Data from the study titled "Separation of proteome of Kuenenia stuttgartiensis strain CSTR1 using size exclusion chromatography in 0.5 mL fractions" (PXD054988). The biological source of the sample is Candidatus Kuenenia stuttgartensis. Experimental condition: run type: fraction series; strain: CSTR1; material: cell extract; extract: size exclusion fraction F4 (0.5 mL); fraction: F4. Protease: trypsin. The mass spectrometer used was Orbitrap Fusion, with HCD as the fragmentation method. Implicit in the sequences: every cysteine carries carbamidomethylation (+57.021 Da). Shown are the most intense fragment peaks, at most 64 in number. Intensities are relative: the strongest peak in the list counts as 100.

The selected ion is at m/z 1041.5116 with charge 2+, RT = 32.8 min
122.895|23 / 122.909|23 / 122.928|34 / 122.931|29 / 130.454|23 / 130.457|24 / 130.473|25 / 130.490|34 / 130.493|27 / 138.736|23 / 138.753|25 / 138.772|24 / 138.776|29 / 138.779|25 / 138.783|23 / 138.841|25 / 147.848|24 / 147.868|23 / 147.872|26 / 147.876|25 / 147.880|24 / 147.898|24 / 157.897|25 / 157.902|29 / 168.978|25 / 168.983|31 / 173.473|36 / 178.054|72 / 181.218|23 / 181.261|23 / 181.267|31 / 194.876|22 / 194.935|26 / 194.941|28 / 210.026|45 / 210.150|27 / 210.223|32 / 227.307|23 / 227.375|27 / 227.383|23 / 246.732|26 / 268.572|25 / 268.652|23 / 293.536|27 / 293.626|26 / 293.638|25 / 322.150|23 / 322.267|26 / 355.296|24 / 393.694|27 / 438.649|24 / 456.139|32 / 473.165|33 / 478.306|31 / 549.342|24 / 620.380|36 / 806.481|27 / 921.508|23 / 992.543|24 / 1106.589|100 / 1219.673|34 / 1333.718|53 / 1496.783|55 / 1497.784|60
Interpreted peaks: 478.31 = y4, 549.34 = y5 +A, 620.38 = y6 +A, 806.48 = y8 +SV, 921.51 = y9 +D, 992.54 = y10 +A, 1106.59 = y11 +N, 1219.67 = y12 +I, 1333.72 = y13 +N, 1496.78 = y14 +Y, 473.17 = b5, 456.14 = b5-NH3, 1497.78 = y14 iso1
Plausible peptides:
1. GNDGEIYNINADSVAAFLAK (confident, 99%)
Precursor mass error: +1.0 ppm | Intensity explained: 28% | Cleavages seen: 11 of 19 | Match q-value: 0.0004 | Protein's organism: Kuenenia stuttgartiensis | Observed mass: 2081.009 Da